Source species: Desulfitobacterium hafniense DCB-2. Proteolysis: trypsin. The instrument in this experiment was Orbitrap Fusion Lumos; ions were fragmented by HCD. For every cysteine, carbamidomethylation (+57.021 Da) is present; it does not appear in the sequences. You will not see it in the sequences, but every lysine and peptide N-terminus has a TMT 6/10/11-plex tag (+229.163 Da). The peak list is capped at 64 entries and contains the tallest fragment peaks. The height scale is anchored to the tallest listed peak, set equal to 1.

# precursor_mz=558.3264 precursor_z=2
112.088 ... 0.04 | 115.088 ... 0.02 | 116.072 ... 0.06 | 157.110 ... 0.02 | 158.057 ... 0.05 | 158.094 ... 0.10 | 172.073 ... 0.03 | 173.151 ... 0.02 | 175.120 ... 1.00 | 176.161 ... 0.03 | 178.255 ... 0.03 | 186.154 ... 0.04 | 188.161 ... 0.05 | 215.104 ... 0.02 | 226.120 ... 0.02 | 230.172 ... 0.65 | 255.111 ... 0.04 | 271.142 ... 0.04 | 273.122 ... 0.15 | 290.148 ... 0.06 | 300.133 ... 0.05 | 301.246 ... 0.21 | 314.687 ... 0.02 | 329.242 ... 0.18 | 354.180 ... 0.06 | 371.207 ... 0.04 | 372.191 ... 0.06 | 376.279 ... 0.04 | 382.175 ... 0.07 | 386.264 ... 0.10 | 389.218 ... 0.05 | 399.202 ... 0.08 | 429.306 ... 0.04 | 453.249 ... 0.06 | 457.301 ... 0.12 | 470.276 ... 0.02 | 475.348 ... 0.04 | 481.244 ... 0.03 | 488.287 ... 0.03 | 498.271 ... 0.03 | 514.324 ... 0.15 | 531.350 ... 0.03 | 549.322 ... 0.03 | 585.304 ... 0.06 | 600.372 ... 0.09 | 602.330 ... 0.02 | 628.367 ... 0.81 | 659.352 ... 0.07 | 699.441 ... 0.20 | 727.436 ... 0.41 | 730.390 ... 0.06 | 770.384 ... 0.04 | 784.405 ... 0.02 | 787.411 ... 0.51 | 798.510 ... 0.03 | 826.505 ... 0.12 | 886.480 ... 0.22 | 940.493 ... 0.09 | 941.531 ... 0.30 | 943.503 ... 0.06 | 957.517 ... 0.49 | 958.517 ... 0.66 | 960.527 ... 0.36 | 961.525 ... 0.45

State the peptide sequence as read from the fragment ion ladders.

With m/z 558.3264 and charge 2+, the precursor has a neutral mass of 1114.638 Da.

The y series is read from the C-terminus and starts from water plus a proton (19.018):
y1 175.120: +156.102 = R
y2 290.148: +115.028 = D
y3 389.218: +99.070 = V
y4 488.287: +99.069 = V
y5 602.330: +114.043 = N
y6 659.352: +57.022 = G
y7 730.390: +71.038 = A
y8 787.411: +57.021 = G
From the final y ion to the full peptide (MH+): 328.23 = V with the terminal +229.16

b fragments, read from the N-terminus, starting with one proton (1.007):
b1 329.242: +328.235 = V with the terminal +229.16
b2 386.264: +57.022 = G
b3 457.301: +71.037 = A
b4 514.324: +57.023 = G
b5 628.367: +114.043 = N
b6 727.436: +99.069 = V
b7 826.505: +99.069 = V
b8 941.531: +115.026 = D
From the last b ion to the whole peptide (MH+, less water): 156.10 = R

The peptide comes out as VGAGNVVDR, calculated mass 1114.630 Da.

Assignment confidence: 99%
Fragment ions: 175.120 y1+ | 290.148 y2+ | 389.218 y3+ | 488.287 y4+ | 602.330 y5+ | 659.352 y6+ | 730.390 y7+ | 787.411 y8+ | 329.242 b1+ | 386.264 b2+ | 457.301 b3+ | 514.324 b4+ | 628.367 b5+ | 727.436 b6+ | 826.505 b7+ | 941.531 b8+ | 157.110 y1-H2O+ | 158.094 y1-NH3+ | 273.122 y2-NH3+ | 371.207 y3-H2O+ | 372.191 y3-NH3+ | 470.276 y4-H2O+ | 585.304 y5-NH3+ | 770.384 y8-NH3+ | 301.246 a1+ | 429.306 a3+ | 600.372 a5+ | 699.441 a6+ | 798.510 a7+ | 549.322 precursor-H2O++ | 172.073 GN internal | 215.104 VD internal | 271.142 GNV internal | 300.133 GAGN internal | 112.088 immonium R-NH3 | 230.172 whole tag